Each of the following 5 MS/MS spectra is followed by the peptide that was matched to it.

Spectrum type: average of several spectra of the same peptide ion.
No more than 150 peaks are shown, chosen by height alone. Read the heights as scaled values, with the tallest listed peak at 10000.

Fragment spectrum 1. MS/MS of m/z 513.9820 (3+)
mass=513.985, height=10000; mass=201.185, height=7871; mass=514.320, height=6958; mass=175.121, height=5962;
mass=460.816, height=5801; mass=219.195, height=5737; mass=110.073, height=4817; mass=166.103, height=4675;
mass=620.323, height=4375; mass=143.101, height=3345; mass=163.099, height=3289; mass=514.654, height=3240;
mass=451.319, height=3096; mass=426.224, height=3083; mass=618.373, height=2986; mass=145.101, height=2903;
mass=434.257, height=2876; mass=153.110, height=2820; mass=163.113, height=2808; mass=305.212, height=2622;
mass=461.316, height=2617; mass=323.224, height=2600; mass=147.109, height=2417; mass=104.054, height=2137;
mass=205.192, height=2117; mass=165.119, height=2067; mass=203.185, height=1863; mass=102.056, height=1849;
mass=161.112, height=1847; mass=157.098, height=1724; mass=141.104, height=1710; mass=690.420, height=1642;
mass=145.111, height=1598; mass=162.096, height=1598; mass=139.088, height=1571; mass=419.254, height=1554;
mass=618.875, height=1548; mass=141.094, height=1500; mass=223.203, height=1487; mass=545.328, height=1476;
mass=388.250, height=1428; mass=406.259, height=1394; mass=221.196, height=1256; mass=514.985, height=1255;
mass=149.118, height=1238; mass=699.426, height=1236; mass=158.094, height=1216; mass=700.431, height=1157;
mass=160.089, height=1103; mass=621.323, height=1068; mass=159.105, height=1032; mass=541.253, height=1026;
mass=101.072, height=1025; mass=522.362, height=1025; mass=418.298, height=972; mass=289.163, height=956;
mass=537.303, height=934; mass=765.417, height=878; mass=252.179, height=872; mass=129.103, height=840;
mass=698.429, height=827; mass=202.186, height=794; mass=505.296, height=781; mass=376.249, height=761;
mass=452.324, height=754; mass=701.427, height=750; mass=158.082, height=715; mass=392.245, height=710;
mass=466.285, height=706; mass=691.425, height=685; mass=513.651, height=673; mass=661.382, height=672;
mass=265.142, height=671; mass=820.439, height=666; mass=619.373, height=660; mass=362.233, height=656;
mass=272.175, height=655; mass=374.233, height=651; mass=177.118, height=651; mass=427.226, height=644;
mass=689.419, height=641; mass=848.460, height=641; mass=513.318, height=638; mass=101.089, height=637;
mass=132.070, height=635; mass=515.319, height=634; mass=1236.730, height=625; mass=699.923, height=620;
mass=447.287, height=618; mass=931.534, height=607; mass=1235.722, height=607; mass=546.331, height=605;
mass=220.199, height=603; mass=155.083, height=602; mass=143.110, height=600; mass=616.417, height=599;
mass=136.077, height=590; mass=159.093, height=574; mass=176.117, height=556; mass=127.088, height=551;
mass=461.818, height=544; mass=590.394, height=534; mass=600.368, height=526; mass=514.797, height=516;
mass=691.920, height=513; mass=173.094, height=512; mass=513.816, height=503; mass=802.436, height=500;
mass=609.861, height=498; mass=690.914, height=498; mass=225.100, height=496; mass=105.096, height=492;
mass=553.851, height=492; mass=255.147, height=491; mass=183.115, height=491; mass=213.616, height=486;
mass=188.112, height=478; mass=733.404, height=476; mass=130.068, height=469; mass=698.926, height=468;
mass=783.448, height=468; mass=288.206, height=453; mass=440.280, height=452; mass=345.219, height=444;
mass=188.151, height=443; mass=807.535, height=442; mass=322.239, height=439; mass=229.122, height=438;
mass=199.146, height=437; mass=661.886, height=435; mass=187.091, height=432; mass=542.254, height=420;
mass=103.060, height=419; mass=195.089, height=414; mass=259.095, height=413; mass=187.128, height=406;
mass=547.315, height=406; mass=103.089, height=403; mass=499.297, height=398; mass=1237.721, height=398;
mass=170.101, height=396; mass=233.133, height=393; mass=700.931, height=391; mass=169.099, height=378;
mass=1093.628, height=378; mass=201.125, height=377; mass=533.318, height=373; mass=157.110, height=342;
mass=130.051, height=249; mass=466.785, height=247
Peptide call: (+304.21)-EADLSLK(+304.21)R
How sure: high, 99%
Calculated monoisotopic mass: 1538.9242 Da
Intensity explained: 29%
Stretches of unproven order: L6-K7
Matched peaks: Imm-E = 102.056 | Imm-E iso1 = 103.060 | y1-H2O+ = 157.110 | y1-NH3+ = 158.094 | y1+ = 175.121 | intact tag = 305.212 | a1+ = 406.259 | b1+ = 434.257 | y5++ = 460.816 | y5++ iso1 = 461.316 | y5++ iso2 = 461.818 | b2+ = 505.296 | parent+++ = 513.985 | parent+++ iso1 = 514.320 | parent+++ iso2 = 514.654 | parent+++ iso3 = 514.985 | y7-NH3++ = 545.328 | y7++ = 553.851 | y2-NH3+ = 590.394 | b3+ = 620.323 | b3+ iso1 = 621.323 | b4+ = 733.404 | b5-H2O+ = 802.436 | y4+ = 807.535 | b5+ = 820.439

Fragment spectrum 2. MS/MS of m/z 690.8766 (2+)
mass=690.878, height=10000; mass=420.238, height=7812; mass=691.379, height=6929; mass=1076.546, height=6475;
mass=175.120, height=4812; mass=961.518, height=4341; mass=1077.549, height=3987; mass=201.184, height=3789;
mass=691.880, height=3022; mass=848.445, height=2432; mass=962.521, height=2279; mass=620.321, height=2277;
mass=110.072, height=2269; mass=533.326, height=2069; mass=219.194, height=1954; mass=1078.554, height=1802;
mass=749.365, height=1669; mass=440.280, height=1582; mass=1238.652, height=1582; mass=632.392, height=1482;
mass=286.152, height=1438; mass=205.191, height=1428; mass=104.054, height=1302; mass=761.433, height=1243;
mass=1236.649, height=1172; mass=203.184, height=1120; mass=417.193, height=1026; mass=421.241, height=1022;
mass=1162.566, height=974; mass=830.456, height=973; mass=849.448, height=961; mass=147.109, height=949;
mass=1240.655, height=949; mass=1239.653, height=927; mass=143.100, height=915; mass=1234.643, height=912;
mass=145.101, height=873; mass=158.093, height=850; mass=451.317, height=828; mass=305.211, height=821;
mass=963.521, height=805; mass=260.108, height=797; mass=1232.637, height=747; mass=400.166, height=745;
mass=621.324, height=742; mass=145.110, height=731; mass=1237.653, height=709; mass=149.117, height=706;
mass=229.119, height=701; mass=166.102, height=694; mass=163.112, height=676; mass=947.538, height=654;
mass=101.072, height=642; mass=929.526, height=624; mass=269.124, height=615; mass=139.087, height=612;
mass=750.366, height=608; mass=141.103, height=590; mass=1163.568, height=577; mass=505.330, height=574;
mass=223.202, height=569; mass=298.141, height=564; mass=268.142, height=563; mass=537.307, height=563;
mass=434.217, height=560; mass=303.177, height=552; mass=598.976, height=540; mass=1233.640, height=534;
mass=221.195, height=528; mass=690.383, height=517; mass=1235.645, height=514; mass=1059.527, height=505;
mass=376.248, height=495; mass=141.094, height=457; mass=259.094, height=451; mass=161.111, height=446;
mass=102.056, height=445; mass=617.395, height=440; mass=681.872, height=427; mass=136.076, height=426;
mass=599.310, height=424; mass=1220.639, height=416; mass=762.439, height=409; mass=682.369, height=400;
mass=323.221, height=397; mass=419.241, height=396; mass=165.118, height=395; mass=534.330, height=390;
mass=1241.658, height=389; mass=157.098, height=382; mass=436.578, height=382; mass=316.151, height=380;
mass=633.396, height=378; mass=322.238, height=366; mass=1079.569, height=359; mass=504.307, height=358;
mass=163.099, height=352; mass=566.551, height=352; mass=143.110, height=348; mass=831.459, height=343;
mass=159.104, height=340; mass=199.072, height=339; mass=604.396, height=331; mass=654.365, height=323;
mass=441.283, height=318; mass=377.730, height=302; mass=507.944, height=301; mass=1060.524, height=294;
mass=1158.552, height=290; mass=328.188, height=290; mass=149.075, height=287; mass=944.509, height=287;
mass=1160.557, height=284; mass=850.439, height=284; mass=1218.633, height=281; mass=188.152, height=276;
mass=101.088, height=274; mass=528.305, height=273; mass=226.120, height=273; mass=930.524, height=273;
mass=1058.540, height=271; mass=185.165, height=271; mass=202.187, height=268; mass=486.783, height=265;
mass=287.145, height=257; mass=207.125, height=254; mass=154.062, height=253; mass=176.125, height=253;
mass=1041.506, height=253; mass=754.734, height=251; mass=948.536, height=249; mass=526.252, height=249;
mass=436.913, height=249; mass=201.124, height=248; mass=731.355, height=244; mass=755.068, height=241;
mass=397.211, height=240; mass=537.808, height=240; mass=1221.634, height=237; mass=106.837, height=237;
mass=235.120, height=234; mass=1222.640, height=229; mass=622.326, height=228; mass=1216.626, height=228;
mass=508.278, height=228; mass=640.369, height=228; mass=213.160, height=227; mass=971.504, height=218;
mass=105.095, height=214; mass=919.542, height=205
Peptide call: (+304.21)-DLVESVMQR
How sure: high, 99%
Calculated monoisotopic mass: 1379.7386 Da
Intensity explained: 50%
Stretches of unproven order: S5-V6
Matched peaks: Imm-Q = 101.072 | Imm-E = 102.056 | Imm-M = 104.054 | y1-NH3+ = 158.093 | y1+ = 175.120 | y1+ iso1 = 176.125 | internal LV-CO = 185.165 | internal VE-CO = 201.124 | internal LV = 213.160 | internal VE = 229.119 | internal MQ = 260.108 | y2-NH3+ = 286.152 | internal VES-H2O = 298.141 | y2+ = 303.177 | intact tag = 305.211 | internal VES = 316.151 | y3-NH3+ = 417.193 | b1+ = 420.238 | b1+ iso1 = 421.241 | y3+ = 434.217 | a2+ = 505.330 | b2+ = 533.326 | b2+ iso1 = 534.330 | a3+ = 604.396 | y5+ = 620.321 | y5+ iso1 = 621.324 | y5+ iso2 = 622.326 | b3+ = 632.392 | b3+ iso1 = 633.396 | parent-H2O++ = 681.872 | parent-H2O++ iso1 = 682.369 | parent++ = 690.878 | parent++ iso1 = 691.379 | parent++ iso2 = 691.880 | y6-H2O+ = 731.355 | y6+ = 749.365 | y6+ iso1 = 750.366 | b4+ = 761.433 | b4+ iso1 = 762.439 | b5-H2O+ = 830.456 | b5-H2O+ iso1 = 831.459 | a6+ = 919.542 | b6-H2O+ = 929.526 | b6-H2O+ iso1 = 930.524 | b6+ = 947.538 | b6+ iso1 = 948.536 | y8+ = 961.518 | y8+ iso1 = 962.521 | y8+ iso2 = 963.521

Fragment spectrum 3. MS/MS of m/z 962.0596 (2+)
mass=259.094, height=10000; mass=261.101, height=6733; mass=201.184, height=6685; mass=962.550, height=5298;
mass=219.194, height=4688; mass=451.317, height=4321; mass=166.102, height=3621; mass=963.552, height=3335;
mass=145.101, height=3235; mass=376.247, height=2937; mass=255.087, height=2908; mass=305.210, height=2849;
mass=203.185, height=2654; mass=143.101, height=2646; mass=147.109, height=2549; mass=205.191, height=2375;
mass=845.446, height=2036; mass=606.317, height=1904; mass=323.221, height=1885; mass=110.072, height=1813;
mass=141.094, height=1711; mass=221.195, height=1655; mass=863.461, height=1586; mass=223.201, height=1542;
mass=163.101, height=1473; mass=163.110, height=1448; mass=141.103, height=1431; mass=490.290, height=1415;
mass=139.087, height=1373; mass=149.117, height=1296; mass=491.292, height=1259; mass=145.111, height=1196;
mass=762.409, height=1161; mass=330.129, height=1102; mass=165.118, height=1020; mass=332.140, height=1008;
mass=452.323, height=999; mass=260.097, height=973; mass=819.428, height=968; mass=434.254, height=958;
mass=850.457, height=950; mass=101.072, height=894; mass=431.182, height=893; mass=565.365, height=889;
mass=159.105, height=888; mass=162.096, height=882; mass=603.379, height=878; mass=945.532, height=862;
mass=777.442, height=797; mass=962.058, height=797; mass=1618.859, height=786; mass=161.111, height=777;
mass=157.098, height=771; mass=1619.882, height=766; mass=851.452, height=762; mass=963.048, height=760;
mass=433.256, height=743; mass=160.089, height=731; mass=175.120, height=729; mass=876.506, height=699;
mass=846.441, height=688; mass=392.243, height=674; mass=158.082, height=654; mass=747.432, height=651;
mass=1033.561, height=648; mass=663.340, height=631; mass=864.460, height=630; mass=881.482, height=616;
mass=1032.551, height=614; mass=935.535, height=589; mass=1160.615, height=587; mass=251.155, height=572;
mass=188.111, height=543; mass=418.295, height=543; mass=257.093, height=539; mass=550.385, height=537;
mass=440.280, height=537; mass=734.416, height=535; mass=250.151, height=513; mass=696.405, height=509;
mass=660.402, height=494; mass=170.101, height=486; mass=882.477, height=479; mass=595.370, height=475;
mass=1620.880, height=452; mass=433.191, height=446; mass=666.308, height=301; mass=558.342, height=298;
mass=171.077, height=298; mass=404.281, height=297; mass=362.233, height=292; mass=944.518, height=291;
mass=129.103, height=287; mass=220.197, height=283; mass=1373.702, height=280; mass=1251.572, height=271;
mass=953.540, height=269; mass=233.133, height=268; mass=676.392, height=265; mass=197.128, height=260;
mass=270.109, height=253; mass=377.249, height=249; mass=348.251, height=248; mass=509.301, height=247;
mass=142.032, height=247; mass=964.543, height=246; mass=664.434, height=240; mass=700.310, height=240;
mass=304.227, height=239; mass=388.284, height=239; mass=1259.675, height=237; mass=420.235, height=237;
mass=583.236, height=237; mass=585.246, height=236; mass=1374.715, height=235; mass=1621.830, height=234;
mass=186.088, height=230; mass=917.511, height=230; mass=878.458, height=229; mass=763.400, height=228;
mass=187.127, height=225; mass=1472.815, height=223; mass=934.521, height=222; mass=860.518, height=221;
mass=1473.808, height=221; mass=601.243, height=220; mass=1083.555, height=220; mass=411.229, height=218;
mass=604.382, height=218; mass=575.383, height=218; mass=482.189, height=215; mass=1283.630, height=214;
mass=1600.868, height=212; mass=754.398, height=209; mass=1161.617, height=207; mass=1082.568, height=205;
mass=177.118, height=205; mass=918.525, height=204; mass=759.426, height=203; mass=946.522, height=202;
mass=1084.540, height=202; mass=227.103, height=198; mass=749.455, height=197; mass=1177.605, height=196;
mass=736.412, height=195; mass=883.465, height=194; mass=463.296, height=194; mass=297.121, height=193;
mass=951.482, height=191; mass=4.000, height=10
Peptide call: (+304.21)-ANLGSLGDQVNVK(+304.21)
How sure: fairly high, 90%
Calculated monoisotopic mass: 1922.1046 Da
Intensity explained: 15%
Stretches of unproven order: none
Matched peaks: Imm-Q = 101.072 | intact tag = 305.210 | a1+ = 348.251 | b1+ = 376.247 | b1+ iso1 = 377.249 | y1+ = 451.317 | y1+ iso1 = 452.323 | b2+ = 490.290 | y2+ = 550.385 | a3+ = 575.383 | b3+ = 603.379 | b3+ iso1 = 604.382 | b4+ = 660.402 | y3+ = 664.434 | b5+ = 747.432 | b6+ = 860.518 | b7+ = 917.511 | b7+ iso1 = 918.525 | parent-NH3++ = 953.540 | parent++ = 962.058 | b8+ = 1032.551 | b8+ iso1 = 1033.561 | b9+ = 1160.615 | b9+ iso1 = 1161.617 | b10+ = 1259.675 | b11+ = 1373.702 | b11+ iso1 = 1374.715 | b12+ = 1472.815 | b12+ iso1 = 1473.808

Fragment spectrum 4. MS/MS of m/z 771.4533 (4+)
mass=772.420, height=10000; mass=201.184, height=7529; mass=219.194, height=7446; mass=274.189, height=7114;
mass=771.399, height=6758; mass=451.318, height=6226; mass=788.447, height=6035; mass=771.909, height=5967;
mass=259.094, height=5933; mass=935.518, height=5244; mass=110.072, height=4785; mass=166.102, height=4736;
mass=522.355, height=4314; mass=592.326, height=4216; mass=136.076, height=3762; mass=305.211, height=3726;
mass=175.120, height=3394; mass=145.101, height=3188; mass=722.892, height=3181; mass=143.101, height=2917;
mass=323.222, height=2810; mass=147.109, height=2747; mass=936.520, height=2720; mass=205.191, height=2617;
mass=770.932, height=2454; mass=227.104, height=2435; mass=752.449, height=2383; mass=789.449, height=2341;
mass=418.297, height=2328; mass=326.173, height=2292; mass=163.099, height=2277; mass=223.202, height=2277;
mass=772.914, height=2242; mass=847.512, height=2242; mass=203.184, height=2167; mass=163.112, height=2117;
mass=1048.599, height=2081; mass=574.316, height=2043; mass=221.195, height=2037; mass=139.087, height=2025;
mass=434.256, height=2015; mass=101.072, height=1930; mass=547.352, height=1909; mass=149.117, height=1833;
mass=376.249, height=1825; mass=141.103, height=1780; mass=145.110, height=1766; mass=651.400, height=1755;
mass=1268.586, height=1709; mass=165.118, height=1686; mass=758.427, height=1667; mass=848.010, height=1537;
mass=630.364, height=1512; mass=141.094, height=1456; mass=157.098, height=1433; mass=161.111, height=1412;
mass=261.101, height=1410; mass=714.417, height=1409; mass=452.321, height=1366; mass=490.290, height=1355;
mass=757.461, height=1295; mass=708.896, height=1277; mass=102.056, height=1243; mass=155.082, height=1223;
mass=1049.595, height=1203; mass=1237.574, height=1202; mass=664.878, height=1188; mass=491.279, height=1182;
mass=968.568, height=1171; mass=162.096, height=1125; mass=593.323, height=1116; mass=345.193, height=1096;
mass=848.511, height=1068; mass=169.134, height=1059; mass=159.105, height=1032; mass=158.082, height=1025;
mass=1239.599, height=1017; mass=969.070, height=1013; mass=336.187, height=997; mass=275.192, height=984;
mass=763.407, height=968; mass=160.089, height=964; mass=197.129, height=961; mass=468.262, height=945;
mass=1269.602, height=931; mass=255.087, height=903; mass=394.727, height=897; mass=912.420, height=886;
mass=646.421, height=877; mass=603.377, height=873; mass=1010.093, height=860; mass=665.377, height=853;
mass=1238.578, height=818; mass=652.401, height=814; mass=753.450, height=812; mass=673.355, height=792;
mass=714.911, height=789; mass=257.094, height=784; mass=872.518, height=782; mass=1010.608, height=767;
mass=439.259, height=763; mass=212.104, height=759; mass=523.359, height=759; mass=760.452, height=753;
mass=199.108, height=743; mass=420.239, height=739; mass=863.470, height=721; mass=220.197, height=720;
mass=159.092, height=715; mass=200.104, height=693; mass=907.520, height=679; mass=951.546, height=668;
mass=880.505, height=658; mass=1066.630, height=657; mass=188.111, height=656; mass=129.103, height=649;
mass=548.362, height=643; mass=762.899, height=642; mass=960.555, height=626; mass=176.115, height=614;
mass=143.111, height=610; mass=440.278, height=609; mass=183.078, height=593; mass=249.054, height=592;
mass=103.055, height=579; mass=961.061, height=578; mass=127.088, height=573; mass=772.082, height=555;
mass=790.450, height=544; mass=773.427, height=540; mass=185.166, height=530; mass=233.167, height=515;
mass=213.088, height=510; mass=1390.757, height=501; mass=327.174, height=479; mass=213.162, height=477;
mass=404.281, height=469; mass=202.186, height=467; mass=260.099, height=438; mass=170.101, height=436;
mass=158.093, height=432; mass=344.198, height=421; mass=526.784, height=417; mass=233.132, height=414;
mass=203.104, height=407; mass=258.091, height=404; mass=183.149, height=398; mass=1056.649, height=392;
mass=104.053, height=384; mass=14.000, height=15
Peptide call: (+304.21)-EGTPVFLVGGK(+304.21)PEVLAQTEAK(+304.21)
How sure: high, 99%
Calculated monoisotopic mass: 3081.7842 Da
Intensity explained: 31%
Stretches of unproven order: P4-V5, G9-K11, P12-E13
Matched peaks: Imm-Q = 101.072 | Imm-E = 102.056 | intact tag = 305.211 | internal PEV = 326.173 | internal PEV iso1 = 327.174 | internal PVF = 344.198 | b1+ = 434.256 | internal PEVL = 439.259 | y1+ = 451.318 | y1+ iso1 = 452.321 | b2+ = 491.279 | y2+ = 522.355 | y2+ iso1 = 523.359 | internal GGK(+304.21) = 547.352 | internal GGK(+304.21) iso1 = 548.362 | b3-H2O+ = 574.316 | b3+ = 592.326 | b3+ iso1 = 593.323 | internal VGGK(+304.21) = 646.421 | y3+ = 651.400 | y3+ iso1 = 652.401 | y4+ = 752.449 | y4+ iso1 = 753.450 | a5+ = 760.452 | b5+ = 788.447 | b5+ iso1 = 789.449 | b5+ iso2 = 790.450 | b11++ = 847.512 | b11++ iso1 = 848.010 | b11++ iso2 = 848.511 | y5-NH3+ = 863.470 | y5+ = 880.505 | a6+ = 907.520 | b6+ = 935.518 | b6+ iso1 = 936.520 | y6+ = 951.546 | b13++ = 960.555 | b13++ iso1 = 961.061 | y13++ = 968.568 | y13++ iso1 = 969.070 | b14++ = 1010.093 | b14++ iso1 = 1010.608 | b7+ = 1048.599 | b7+ iso1 = 1049.595 | b15++ = 1066.630

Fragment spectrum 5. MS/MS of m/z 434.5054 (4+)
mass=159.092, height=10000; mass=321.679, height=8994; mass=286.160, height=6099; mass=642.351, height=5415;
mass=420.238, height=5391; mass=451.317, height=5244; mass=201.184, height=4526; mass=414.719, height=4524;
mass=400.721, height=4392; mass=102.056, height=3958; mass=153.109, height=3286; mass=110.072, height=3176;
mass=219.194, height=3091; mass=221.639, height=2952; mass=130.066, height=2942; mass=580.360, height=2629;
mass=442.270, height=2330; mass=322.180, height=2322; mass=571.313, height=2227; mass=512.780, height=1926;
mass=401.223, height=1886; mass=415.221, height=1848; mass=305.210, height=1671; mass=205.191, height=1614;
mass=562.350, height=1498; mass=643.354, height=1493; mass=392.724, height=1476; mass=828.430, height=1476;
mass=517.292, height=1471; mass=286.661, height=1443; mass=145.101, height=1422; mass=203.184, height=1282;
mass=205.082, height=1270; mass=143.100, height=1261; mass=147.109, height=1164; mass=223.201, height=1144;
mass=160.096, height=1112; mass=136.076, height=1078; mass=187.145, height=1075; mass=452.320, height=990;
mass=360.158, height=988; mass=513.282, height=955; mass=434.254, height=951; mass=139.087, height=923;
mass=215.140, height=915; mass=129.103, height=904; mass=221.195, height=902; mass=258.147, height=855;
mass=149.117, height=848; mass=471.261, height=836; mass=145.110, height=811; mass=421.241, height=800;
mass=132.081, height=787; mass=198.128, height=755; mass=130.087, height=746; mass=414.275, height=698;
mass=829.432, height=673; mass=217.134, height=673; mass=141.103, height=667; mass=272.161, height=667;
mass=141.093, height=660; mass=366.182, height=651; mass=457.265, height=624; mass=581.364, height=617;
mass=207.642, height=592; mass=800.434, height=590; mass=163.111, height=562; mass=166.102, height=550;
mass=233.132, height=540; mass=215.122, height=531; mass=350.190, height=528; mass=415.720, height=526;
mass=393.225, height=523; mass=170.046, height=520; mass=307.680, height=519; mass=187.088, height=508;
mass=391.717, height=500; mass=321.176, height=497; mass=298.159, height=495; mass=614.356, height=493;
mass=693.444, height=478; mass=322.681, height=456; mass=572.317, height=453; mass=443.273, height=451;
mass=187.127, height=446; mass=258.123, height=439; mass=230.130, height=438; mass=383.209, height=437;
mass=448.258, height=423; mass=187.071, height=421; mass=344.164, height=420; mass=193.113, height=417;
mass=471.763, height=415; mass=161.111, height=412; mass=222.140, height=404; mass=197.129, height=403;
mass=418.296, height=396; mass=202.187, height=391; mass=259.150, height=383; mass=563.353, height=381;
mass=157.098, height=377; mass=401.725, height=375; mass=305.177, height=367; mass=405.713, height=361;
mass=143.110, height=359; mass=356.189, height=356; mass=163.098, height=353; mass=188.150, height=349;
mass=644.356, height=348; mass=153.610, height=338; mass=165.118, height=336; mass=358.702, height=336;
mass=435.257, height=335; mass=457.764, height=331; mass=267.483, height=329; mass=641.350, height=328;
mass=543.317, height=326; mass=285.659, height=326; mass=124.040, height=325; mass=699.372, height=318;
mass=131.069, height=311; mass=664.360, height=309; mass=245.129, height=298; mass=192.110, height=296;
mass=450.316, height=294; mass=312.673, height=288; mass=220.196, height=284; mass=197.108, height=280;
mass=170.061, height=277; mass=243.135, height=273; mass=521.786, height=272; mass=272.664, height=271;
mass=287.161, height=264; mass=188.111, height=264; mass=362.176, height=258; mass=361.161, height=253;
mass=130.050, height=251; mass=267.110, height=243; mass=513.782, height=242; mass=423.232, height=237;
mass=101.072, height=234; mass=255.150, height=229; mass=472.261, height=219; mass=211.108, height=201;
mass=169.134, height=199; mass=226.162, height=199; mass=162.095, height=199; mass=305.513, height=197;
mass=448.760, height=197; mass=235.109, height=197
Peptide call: (+304.21)-HEAWITLEK(+304.21)
How sure: high, 99%
Calculated monoisotopic mass: 1733.9926 Da
Intensity explained: 56%
Stretches of unproven order: none
Matched peaks: Imm-E = 102.056 | Imm-H = 110.072 | Imm-W = 159.092 | Imm-W iso1 = 160.096 | internal IT-CO = 187.145 | internal IT-CO iso1 = 188.150 | internal IT-H2O = 197.129 | internal IT = 215.140 | b1++ = 221.639 | b1++ iso1 = 222.140 | y1++ = 226.162 | internal AW-CO = 230.130 | internal LE = 243.135 | internal AW = 258.123 | b2++ = 286.160 | b2++ iso1 = 286.661 | b2++ iso2 = 287.161 | intact tag = 305.210 | b3-H2O++ = 312.673 | b3++ = 321.679 | b3++ iso1 = 322.180 | b3++ iso2 = 322.681 | internal WIT-H2O = 383.209 | internal WIT = 401.223 | b4-H2O++ = 405.713 | a1+ = 414.275 | b4++ = 414.719 | b4++ iso1 = 415.221 | b4++ iso2 = 415.720 | b1+ = 442.270 | b1+ iso1 = 443.273 | y1+ = 451.317 | y1+ iso1 = 452.320 | internal ITLE = 457.265 | b5++ = 471.261 | b5++ iso1 = 471.763 | internal AWIT = 472.261 | b6-H2O++ = 512.780 | b6-H2O++ iso1 = 513.282 | b6-H2O++ iso2 = 513.782 | b6++ = 521.786 | a2+ = 543.317 | y2-H2O+ = 562.350 | y2-H2O+ iso1 = 563.353 | b2+ = 571.313 | b2+ iso1 = 572.317 | y2+ = 580.360 | y2+ iso1 = 581.364 | a3+ = 614.356 | b3+ = 642.351 | b3+ iso1 = 643.354 | b3+ iso2 = 644.356 | y3+ = 693.444 | a4+ = 800.434 | b4+ = 828.430 | b4+ iso1 = 829.432

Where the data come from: This one is from Escherichia coli. Dissociation method: HCD.